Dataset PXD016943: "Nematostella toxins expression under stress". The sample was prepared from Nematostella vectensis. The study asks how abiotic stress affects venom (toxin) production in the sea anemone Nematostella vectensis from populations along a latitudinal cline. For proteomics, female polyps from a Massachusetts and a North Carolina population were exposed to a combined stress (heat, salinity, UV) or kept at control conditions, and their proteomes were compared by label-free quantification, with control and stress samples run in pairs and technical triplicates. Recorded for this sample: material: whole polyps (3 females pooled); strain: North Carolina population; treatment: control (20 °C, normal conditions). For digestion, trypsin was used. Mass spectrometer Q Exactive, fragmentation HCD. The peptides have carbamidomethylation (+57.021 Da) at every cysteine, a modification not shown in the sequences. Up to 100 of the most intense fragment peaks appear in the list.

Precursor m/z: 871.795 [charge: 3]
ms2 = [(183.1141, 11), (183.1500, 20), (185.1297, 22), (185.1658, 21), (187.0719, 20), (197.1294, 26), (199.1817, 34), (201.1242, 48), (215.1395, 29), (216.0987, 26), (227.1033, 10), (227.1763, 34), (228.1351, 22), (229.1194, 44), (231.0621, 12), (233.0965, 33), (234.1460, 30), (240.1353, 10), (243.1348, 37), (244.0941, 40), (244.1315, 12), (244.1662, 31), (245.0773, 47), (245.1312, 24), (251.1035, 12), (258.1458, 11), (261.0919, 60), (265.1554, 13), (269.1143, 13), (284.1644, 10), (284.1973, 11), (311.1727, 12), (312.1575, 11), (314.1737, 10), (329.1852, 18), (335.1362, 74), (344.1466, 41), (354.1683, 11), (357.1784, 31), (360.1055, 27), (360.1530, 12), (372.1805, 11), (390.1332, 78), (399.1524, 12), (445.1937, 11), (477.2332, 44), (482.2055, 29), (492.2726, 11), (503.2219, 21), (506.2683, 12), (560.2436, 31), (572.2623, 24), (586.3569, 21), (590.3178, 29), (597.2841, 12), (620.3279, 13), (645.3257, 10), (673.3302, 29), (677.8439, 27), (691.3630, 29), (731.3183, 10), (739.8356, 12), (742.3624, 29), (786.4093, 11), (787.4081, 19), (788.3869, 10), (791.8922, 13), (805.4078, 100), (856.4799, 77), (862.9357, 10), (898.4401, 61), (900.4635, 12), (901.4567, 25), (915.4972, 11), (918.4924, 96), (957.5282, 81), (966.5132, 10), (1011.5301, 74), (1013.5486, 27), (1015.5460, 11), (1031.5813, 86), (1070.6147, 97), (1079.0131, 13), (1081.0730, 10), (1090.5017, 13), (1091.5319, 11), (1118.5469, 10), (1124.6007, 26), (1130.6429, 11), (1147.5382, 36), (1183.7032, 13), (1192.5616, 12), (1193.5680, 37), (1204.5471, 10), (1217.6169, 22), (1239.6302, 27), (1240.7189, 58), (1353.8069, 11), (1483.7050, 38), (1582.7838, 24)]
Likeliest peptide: LLFHSEGNILDDEVLINTLNESK
How sure: very high, 99%
Molecular formula: C115H185N29O40 | Calculated monoisotopic mass: 2612.3334 Da | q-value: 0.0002 | Protein's organism: Nematostella vectensis | Observed mass: 2612.363 Da
What each peak is: 234.1460: y(2) +SK, 477.2332: y(4) +NE, 590.3178: y(5) +L, 691.3630: y(6) +T, 805.4078: y(7) +N, 918.4924: y(8) +I, 1031.5813: y(9) +L, 1130.6429: y(10) +V, 227.1763: b(2) +LL, 898.4401: b(8), 1011.5301: b(9) +I, 506.2683: b(9) 2+, 1124.6007: b(10) +L, 1239.6302: b(11) +D, 620.3279: b(11) 2+, 677.8439: b(12) 2+ +D, 1483.7050: b(13) +E, 742.3624: b(13) 2+, 1582.7838: b(14) +V, 791.8922: b(14) 2+, 787.4081: y(7)-H2O, 788.3869: y(7)-NH3, 901.4567: y(8)-NH3, 199.1817: a(2), 311.1727: int. INT-H2O, 329.1852: int. INT, 344.1466: int. LDD, 357.1784: int. LNE, 360.1055: int. DDE